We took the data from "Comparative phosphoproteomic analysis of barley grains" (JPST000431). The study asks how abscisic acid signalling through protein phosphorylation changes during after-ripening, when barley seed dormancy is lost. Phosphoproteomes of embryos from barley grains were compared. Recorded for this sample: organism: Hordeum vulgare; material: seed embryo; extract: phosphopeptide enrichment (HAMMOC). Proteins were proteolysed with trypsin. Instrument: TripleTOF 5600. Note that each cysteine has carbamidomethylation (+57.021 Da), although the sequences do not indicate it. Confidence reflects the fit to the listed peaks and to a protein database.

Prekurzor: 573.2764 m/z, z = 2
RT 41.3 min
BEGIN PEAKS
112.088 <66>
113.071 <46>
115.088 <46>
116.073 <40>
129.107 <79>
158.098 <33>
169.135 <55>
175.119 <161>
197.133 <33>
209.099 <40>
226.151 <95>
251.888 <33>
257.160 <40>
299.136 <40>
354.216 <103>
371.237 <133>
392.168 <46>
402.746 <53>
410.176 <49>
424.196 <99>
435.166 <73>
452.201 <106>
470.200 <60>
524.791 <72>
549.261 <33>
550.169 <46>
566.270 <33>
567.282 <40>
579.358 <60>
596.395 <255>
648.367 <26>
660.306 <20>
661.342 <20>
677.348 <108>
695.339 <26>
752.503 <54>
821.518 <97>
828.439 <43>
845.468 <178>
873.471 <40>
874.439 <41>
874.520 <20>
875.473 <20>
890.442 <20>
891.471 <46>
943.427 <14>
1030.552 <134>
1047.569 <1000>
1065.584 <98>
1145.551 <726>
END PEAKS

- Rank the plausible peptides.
  1) [-17.0265]-QDS[+79.9663]RPKPVR: 0.99

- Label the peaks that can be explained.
  Imm-R-NH3 = 112.088; y1+ = 175.119; y2-NH3+ = 257.160; y3-NH3+ = 354.216; y3+ = 371.237; int(S[+79.9663]RPK) = 549.261; b4+ = 550.169; y5-NH3+ = 579.358; y5+ = 596.395; b6-H3PO4+ = 677.348; y6+ = 752.503; y7-H3PO4+ = 821.518; b8-H3PO4+ = 873.471; prec+ = 1145.551

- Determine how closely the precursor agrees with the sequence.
  Compared with the calculated m/z (573.2768), the error amounts to -0.7 ppm.